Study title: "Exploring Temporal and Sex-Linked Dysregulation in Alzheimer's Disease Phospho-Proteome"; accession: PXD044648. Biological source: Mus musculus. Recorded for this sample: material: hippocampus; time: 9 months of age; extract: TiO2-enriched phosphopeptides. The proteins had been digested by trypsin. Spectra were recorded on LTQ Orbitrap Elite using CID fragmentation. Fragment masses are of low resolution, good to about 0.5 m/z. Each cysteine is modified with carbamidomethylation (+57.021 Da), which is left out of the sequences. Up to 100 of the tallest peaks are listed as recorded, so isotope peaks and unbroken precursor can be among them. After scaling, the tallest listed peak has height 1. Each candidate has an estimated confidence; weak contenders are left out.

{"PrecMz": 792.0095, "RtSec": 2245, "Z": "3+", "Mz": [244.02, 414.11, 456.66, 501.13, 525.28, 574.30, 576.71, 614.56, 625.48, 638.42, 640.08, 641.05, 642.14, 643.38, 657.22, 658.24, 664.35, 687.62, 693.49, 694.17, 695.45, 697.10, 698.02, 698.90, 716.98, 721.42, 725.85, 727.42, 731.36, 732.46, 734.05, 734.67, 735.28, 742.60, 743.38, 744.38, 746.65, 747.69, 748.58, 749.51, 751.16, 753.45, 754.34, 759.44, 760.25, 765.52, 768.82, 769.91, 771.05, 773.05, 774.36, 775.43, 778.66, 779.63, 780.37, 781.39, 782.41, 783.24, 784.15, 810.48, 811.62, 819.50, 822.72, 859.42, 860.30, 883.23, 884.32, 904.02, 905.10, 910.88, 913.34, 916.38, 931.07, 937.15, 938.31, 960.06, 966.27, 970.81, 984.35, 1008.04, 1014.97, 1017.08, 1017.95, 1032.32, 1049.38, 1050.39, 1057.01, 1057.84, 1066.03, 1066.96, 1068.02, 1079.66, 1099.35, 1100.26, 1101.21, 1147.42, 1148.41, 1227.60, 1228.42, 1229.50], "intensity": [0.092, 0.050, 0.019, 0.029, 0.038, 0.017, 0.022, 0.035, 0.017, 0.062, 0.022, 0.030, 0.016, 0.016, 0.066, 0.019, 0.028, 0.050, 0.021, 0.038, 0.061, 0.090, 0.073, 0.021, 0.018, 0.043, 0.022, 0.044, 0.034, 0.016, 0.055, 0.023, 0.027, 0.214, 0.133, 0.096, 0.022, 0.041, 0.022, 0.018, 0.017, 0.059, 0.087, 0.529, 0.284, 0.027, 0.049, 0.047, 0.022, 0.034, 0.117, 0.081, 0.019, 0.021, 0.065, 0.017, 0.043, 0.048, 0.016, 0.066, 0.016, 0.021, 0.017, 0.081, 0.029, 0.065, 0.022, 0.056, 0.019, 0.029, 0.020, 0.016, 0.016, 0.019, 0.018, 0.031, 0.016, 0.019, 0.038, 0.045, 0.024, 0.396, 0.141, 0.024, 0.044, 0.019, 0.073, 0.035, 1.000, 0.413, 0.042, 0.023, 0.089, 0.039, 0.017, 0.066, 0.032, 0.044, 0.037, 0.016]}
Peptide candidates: {"GASREPGEEADKPS[+79.9663]PEPGSGDPK": "99%"}
Mods: phosphorylation on S14; Formula: C94H149N28O42P; Calculated mass: 2373.0122 Da; Share of listed intensity explained: 44%; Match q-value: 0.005; Protein match: Opioid growth factor receptor-like protein 1 (Ogfrl1, Q8VE52); Residues: 369-391; Species: Mus musculus; Precursor neutral mass: 2373.007 Da; Order not fixed by the main ion series: G1-E5, P6-E9, P13-S14, P15-E16, P17-D21, P22-K23
Peak assignments: 1066.03 [b21++] | 759.44 [p-H3PO4+++] | 1017.08 [b21-H3PO4++] | 244.02 [y2+] | 697.10 [b14-H3PO4++] | 1099.35 [b11+] | 859.42 [b16++] | 810.48 [b16-H3PO4++] | 1147.42 [y11+] | 657.22 [y7+] | 883.23 [y9+] | 1049.38 [y11-H3PO4+] | 1227.60 [b12+] | 1100.26 [b11+ M+1] | 984.35 [b10+] | 1228.42 [b12+ M+1] | 731.36 [y14++] | 1148.41 [y11+ M+1] | 501.13 [b5+] | 1032.32 [y10-H2O+] | 884.32 [y9+ M+1] | 658.24 [y7+ M+1]